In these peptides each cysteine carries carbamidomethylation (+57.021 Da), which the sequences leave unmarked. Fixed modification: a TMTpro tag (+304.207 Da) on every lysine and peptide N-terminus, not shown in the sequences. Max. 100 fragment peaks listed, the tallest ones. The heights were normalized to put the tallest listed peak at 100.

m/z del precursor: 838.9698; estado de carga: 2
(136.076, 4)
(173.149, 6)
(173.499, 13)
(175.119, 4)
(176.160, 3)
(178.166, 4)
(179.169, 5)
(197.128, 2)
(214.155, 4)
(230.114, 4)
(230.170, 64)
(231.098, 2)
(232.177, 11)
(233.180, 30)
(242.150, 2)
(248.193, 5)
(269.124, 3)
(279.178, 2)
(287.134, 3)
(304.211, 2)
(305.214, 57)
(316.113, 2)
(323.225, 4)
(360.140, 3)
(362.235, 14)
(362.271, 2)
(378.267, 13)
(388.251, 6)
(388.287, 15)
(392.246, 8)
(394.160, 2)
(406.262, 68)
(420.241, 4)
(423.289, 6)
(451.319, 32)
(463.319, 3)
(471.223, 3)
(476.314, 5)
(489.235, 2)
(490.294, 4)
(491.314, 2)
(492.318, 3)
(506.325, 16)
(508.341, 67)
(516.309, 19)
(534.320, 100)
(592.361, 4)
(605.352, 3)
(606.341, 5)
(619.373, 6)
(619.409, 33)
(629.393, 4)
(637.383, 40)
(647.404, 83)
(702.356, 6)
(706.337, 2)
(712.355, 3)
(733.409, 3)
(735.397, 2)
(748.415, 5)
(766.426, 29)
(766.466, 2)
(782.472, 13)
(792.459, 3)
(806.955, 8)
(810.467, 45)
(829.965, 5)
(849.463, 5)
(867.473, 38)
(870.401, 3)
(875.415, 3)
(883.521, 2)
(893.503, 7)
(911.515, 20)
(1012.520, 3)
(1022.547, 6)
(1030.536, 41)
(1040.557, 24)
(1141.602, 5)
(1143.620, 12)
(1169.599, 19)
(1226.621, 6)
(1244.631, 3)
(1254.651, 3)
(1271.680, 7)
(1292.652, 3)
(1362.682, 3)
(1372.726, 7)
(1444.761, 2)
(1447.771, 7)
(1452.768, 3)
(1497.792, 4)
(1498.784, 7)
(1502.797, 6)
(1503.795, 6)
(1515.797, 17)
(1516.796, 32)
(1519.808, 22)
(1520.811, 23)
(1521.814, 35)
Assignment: TQIYTEEGK
Confidence: 99%
Modified residues: only the fixed ones
Molecular formula: C62[13C]14H123N13[15N]4O24
Explained intensity: 65%
Backbone bonds with an ion: 8 of 8
Observed mass: 1675.925 Da
Explained peaks: 136.076 = Y immonium, 214.155 = internal QI-CO, 231.098 = internal TE, 242.150 = internal QI, 305.214 = tag ion, 316.113 = internal EEG, 360.140 = internal TEE, 378.267 = a1+, 394.160 = internal YTE, 406.262 = b1+, 451.319 = y1+, 491.314 = y2-NH3+, 506.325 = a2+, 508.341 = y2+, 516.309 = b2-H2O+, 534.320 = b2+, 619.373 = y3-H2O+, 619.409 = a3+, 629.393 = b3-H2O+, 637.383 = y3+, 647.404 = b3+, 748.415 = y4-H2O+, 766.426 = y4+, 782.472 = a4+, 792.459 = b4-H2O+, 810.467 = b4+, 829.965 = parent-H2O++, 849.463 = y5-H2O+, 867.473 = y5+, 883.521 = a5+, 893.503 = b5-H2O+, 911.515 = b5+, 1012.520 = y6-H2O+, 1022.547 = b6-H2O+, 1030.536 = y6+, 1040.557 = b6+, 1141.602 = a7+, 1143.620 = y7+, 1169.599 = b7+, 1226.621 = b8+, 1254.651 = y8-NH3+, 1271.680 = y8+

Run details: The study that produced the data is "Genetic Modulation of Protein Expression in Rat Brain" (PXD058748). This one is from Rattus norvegicus. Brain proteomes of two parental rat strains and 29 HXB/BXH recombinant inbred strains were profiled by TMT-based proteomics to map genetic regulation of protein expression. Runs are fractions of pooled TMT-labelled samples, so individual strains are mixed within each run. Enzymatic digestion was performed using trypsin. The peptide ions were fragmented by HCD; the mass spectrometer was Orbitrap Fusion.